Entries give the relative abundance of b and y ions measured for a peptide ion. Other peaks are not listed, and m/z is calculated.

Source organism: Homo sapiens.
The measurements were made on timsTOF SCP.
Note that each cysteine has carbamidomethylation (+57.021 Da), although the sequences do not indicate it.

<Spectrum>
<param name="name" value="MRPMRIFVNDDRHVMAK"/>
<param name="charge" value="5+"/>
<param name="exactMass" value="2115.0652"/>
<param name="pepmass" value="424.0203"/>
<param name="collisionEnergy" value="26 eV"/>
<masses>688.334 630.821 516.242 486.240 448.259 428.727 349.190 336.675 288.149 218.150</masses>
<heights>796 1000 713 796 667 750 621 935 889 639</heights>
<label>"b(11)^2+" "b(10)^2+" "b(4)" "y(8)^2+" "y(4)" "y(7)^2+" "y(3)" "b(5)^2+" "b(2)" "y(2)"</label>
</Spectrum>

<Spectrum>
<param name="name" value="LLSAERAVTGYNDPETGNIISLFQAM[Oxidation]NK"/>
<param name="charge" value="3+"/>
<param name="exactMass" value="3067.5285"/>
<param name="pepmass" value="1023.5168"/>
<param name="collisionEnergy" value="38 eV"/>
<masses>1158.098 1001.497 954.471 954.462 840.494 839.927 607.287 408.191</masses>
<heights>500 384 435 427 333 898 1000 406</heights>
<label>"b(22)^2+" "b(19)^2+" "y(8)" "y(17)^2+" "b(8)" "y(15)^2+" "y(5)" "y(3)"</label>
</Spectrum>

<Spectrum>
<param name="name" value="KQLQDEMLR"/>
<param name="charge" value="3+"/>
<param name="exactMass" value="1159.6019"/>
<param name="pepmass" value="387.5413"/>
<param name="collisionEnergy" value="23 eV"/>
<masses>873.413 663.313 613.330 548.286 419.243 370.245 288.203</masses>
<heights>711 814 691 1000 649 670 990</heights>
<label>"b(7)" "y(5)" "b(5)" "y(4)" "y(3)" "b(3)" "y(2)"</label>
</Spectrum>

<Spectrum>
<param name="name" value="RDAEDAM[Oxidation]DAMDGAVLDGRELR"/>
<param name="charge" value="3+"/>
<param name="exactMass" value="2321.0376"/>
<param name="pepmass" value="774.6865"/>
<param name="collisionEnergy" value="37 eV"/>
<masses>1200.633 1017.928 920.341 868.409 858.479 759.372 745.395 701.859 630.368 600.820 587.242 573.347 543.307 472.215 417.246 373.201 315.688 272.135</masses>
<heights>140 382 368 875 434 963 721 978 743 566 801 390 1000 610 618 699 824 728</heights>
<label>"y(11)" "b(19)^2+" "b(8)" "y(16)^2+" "y(7)" "y(14)^2+" "y(6)" "y(13)^2+" "y(5)" "y(11)^2+" "b(5)" "y(4)" "y(10)^2+" "b(4)" "y(3)" "y(6)^2+" "y(5)^2+" "b(2)"</label>
</Spectrum>

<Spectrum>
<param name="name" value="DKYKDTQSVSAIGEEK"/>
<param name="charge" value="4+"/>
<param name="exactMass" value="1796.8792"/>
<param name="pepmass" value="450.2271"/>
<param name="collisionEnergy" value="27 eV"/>
<masses>879.421 733.373 646.341 576.780 575.304 533.264 462.219 407.193 244.129</masses>
<heights>308 654 43 558 558 260 1000 447 457</heights>
<label>"b(7)" "y(7)" "y(6)" "b(10)^2+" "y(5)" "b(9)^2+" "y(4)" "b(3)" "b(2)"</label>
</Spectrum>

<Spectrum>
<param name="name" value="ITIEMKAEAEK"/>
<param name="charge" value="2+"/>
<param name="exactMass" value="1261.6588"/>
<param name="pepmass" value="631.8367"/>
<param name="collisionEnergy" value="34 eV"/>
<masses>1149.582 1048.534 987.518 935.450 806.408 675.367 588.306 547.272 476.235 457.266 347.193 276.155</masses>
<heights>418 324 352 94 1000 277 362 319 413 484 404 455</heights>
<label>"y(10)" "y(9)" "b(9)" "y(8)" "y(7)" "y(6)" "b(5)" "y(5)" "y(4)" "b(4)" "y(3)" "y(2)"</label>
</Spectrum>

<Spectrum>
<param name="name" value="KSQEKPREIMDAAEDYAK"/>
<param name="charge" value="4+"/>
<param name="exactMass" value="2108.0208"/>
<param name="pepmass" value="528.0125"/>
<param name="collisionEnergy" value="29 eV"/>
<masses>1013.424 767.357 707.361 698.383 696.320 671.843 625.283 614.329 548.809 496.240 492.267 381.213 348.664 344.193</masses>
<heights>375 426 551 540 1000 528 699 727 602 426 528 489 733 614</heights>
<label>"y(9)" "y(7)" "b(12)^2+" "b(6)" "y(6)" "b(11)^2+" "y(5)" "b(10)^2+" "b(9)^2+" "y(4)" "b(8)^2+" "y(3)" "y(6)^2+" "b(3)"</label>
</Spectrum>

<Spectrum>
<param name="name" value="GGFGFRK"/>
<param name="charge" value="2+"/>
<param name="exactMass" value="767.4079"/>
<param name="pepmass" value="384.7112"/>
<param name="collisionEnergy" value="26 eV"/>
<masses>711.394 654.372 507.304 450.282 319.140 303.214</masses>
<heights>107 193 1000 157 206 95</heights>
<label>"y(6)" "y(5)" "y(4)" "y(3)" "b(4)" "y(2)"</label>
</Spectrum>

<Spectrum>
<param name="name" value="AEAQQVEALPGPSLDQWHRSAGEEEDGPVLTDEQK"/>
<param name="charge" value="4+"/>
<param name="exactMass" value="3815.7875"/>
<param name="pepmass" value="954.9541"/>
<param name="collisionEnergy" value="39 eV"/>
<masses>1439.168 998.964 986.515 940.473 929.494 852.384 756.352 733.373 627.310 528.241 519.241 493.761 465.251 404.214 400.183 272.124</masses>
<heights>105 457 638 457 495 86 705 752 857 1000 676 810 990 810 647 619</heights>
<label>"y(26)^2+" "y(18)^2+" "y(9)" "b(9)" "y(8)" "y(16)^2+" "b(7)" "y(6)" "b(6)" "b(5)" "y(4)" "y(9)^2+" "y(8)^2+" "y(3)" "b(4)" "b(3)"</label>
</Spectrum>

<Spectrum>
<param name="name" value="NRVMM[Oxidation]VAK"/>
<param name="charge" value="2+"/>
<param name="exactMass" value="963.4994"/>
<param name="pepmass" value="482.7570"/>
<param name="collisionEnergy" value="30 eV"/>
<masses>818.401 747.364 694.363 648.296 595.294 501.260 370.220</masses>
<heights>457 793 78 509 586 1000 78</heights>
<label>"b(7)" "b(6)" "y(6)" "b(5)" "y(5)" "b(4)" "b(3)"</label>
</Spectrum>